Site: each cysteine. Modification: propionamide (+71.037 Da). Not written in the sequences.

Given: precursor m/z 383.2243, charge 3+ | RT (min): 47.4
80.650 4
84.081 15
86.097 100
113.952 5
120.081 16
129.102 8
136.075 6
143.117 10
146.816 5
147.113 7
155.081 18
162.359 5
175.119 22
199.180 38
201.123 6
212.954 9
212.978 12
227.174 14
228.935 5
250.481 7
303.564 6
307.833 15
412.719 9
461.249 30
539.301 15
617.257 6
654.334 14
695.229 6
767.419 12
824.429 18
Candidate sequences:
* LLPGLDLNHR (99%)
Molecular formula: C51H86N16O14; Error: +0.1 ppm; Explained intensity: 69%; Cleavages seen: 6 of 9; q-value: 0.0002; Protein match: Neprilysin (MME, E1BPL8); Protein positions: 674-683; Protein's organism: Bos taurus; Neutral mass: 1146.651 Da
Peak identities:
- immonium L/I, 86.097
- int PG, 155.081
- y1, 175.119
- a2, 199.180
- b2, 227.174
- y8³⁺, 307.833
- y7²⁺, 412.719
- y8²⁺, 461.249
- y4, 539.301
- y5, 654.334
- y6, 767.419
- y7, 824.429

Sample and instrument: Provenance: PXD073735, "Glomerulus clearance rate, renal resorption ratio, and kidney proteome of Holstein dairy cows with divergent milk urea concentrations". Organism: Bos taurus. Sample details: strain: German Holstein; material: kidney cortex and medulla; medium: total mixed ration, 15% crude protein. The peptides result from digestion with trypsin. The instrument was Q Exactive HF.